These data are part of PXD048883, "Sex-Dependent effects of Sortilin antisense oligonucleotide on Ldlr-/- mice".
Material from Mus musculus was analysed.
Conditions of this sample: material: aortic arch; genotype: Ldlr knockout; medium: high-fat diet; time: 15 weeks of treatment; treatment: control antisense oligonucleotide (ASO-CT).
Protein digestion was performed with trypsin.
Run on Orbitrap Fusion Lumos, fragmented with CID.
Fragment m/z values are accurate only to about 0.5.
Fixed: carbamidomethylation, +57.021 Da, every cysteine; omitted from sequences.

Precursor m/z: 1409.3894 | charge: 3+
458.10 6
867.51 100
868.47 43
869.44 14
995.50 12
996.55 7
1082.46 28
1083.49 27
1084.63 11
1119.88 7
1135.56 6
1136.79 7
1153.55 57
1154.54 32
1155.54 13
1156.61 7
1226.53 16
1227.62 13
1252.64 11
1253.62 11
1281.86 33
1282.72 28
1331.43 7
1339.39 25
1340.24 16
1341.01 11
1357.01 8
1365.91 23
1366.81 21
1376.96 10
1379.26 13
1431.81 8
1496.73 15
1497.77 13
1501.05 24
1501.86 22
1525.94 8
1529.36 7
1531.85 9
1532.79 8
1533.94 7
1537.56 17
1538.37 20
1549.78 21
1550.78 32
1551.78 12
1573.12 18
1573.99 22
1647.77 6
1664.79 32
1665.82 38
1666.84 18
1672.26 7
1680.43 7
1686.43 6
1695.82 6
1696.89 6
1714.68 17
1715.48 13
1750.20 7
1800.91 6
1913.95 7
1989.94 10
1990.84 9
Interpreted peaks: y4 = 458.10 | y8 = 867.51 | y8 iso1 = 868.47 | y9 = 995.50 | y9 iso1 = 996.55 | b10 or y10 = 1082.46 | y11-H2O = 1135.56 | y11 = 1153.55 | y11 iso1 = 1154.54 | b12 = 1226.53 | b12 iso1 = 1227.62 | y12 = 1252.64 | y12 iso1 = 1253.62 | y24²⁺ = 1281.86 | y25²⁺ = 1339.39 | b26²⁺ or y13 = 1365.91 | y14 = 1496.73 | y14 iso1 = 1497.77 | y28²⁺ = 1501.05 | b29²⁺ = 1537.56 | b15 = 1549.78 | y30²⁺ or b30²⁺ = 1573.12 | b16-NH3 = 1647.77 | b16 = 1664.79 | b16 iso1 = 1665.82 | b32²⁺ = 1680.43 | b37²⁺ = 1913.95 | b19 = 1989.94 | b19 iso1 = 1990.84
Best match: YTLSYTAGPQGSPLLDPDIQITGNNIMLVASQPALQGPER (highly likely)
Elemental formula: C186H297N49O61S
Theoretical neutral mass: 4225.1365 Da
Mass error: +2.3 ppm
Matched intensity: 59%
Bond coverage: 11 of 39
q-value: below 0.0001
Source protein: Basement membrane-specific heparan sulfate proteoglycan core protein (Hspg2, Q05793)
Protein positions: 1417-1456
Species: Mus musculus
Neutral mass: 4225.146 Da